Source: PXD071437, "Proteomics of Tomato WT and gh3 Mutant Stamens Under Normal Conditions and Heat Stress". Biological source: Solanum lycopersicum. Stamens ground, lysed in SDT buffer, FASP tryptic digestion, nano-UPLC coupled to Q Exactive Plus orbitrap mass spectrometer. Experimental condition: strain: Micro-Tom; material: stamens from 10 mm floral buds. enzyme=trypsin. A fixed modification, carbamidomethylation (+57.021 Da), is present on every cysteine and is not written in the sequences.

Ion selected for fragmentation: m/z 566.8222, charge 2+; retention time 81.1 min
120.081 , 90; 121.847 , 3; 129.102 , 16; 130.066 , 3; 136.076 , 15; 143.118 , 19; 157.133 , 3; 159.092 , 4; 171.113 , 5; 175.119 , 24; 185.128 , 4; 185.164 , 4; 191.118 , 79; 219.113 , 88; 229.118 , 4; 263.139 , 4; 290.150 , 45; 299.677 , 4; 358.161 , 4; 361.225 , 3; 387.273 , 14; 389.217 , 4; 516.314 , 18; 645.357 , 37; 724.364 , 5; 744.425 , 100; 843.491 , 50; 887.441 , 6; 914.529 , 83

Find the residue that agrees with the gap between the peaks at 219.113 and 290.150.
With a residue mass of 71.037, alanine (A) matches the gap of 71.037.

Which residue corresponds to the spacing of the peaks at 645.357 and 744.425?
The difference is 99.068, which corresponds to valine (V), residue mass 99.068.

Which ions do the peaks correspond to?
  120.081 imm F
  143.118 internal-AV-CO
  171.113 internal-AV
  175.119 y1
  191.118 a2
  219.113 b2
  229.118 internal-VE
  290.150 b3
  358.161 internal-VEE
  361.225 a4
  387.273 y3
  389.217 b4
  516.314 y4
  645.357 y5
  744.425 y6
  843.491 y7
  914.529 y8

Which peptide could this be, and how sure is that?
AFAVVEELVR
Match confidence: 99%
Also possible: none close

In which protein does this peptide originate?
Dolichyl-diphosphooligosaccharide--protein glycosyltransferase subunit 1 (LOC101250991, A0A3Q7HHX7), residues 246 to 255.

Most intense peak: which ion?
The ion y6 gives the peak at m/z 744.425; it corresponds to the last 6 residues (VEELVR), charge 1+.

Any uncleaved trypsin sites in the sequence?
Missed sites: 0.